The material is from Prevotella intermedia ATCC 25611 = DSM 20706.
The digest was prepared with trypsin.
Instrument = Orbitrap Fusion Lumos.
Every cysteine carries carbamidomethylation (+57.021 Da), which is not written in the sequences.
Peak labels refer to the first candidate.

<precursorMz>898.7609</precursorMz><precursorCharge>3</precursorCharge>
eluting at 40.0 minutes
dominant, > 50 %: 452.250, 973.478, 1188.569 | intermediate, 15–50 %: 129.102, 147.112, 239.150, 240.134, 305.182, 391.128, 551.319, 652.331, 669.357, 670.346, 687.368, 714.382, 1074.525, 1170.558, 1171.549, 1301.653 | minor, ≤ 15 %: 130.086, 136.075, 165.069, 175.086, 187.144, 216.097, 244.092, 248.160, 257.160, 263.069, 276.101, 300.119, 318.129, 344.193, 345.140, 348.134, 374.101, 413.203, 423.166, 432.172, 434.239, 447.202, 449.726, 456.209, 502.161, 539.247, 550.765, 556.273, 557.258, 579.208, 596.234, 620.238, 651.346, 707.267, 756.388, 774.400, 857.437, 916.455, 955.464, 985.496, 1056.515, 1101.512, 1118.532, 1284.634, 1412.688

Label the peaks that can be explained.
y1-H2O+ 129.102, y1-NH3+ 130.086, imm Y 136.075, y1+ 147.112, int NT 216.097, b2-H2O+ 239.150, b2-NH3+ 240.134, int QD 244.092, y2+ 248.160, b2+ 257.160, int DM(+15.99) 263.069, int M(+15.99)Q 276.101, int SET-H2O 300.119, y3+ 305.182, int SET 318.129, b3+ 344.193, int TQD 345.140, int QDM(+15.99) 391.128, int GW(+15.99)Y 423.166, int STQD 432.172, y4-H2O+ 434.239, y7-H2O++ 449.726, y4+ 452.250, b4-NH3+ 456.209, b10-H2O++ 550.765, y5+ 551.319, b5-H2O+ 556.273, b5-NH3+ 557.258, b6-H2O+ 669.357, b6-NH3+ 670.346, b6+ 687.368, y6+ 714.382, b7-H2O+ 756.388, b7+ 774.400, b8-H2O+ 857.437, y7+ 916.455, y8-H2O+ 955.464, y8+ 973.478, b9-H2O+ 985.496, y9-H2O+ 1056.515, y9+ 1074.525, b10-NH3+ 1101.512, b10+ 1118.532, y10-H2O+ 1170.558, y10-NH3+ 1171.549, y10+ 1188.569, y11-NH3+ 1284.634, y11+ 1301.653, y12-NH3+ 1412.688

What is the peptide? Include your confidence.
QKSETISTQDM(+15.99)QLNTGW(+15.99)YVFGTK 90%

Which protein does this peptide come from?
Phosphonate ABC transporter phosphate-binding periplasmic component (CTI18_05415, A0A1P8JM30), residues 195 to 217 (not unique: other genes encoding it, 5).

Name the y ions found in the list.
y1, y2, y3, y4, y5, y6, y7, y8, y9, y10 and y11.

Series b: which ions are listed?
b2, b3, b6, b7 and b10.